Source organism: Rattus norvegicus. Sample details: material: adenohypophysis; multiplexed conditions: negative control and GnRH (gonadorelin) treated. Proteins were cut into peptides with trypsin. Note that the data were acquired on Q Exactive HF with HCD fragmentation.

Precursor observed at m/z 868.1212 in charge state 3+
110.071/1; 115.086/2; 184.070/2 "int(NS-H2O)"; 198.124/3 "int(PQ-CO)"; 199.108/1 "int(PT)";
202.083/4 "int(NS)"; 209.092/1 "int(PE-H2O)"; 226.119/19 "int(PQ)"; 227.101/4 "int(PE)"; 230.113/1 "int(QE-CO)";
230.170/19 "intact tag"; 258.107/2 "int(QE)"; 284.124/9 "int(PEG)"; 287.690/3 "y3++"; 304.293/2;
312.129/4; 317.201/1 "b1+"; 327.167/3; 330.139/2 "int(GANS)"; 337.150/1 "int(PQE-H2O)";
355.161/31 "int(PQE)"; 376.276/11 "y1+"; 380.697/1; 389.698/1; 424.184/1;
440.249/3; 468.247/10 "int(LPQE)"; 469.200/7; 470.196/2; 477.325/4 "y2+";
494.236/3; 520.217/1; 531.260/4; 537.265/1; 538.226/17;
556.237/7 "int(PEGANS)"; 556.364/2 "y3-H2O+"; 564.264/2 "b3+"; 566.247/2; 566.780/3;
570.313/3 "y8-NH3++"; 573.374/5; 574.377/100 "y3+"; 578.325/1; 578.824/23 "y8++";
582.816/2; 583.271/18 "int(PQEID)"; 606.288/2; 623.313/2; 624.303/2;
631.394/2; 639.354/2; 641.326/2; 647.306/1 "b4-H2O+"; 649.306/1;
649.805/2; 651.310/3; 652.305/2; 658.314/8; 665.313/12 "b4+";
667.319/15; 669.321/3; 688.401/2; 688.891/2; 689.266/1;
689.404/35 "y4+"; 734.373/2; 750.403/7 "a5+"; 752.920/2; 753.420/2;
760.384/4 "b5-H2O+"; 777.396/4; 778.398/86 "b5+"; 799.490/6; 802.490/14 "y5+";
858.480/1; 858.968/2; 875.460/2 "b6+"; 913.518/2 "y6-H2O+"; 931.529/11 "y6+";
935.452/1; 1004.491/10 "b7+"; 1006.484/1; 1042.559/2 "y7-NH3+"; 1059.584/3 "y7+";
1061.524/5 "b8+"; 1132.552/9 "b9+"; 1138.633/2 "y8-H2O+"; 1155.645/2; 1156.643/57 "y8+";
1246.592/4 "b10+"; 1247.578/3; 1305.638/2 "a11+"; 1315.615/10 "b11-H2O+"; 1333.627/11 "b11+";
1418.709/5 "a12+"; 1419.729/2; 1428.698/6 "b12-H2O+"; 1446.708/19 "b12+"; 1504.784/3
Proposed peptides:
- (+229.16)-SSC(+57.02)TLPEGANSLPQEIDPTK(+229.16) [very strong, 99%]
Monoisotopic mass: 2601.3362 Da | Mass error: +2.1 ppm | Explained intensity: 80% | Bond coverage: 18 of 19 | Source protein: Transmembrane 9 superfamily member 4 (Tm9sf4, Q4KLL4) | Protein positions: 226-245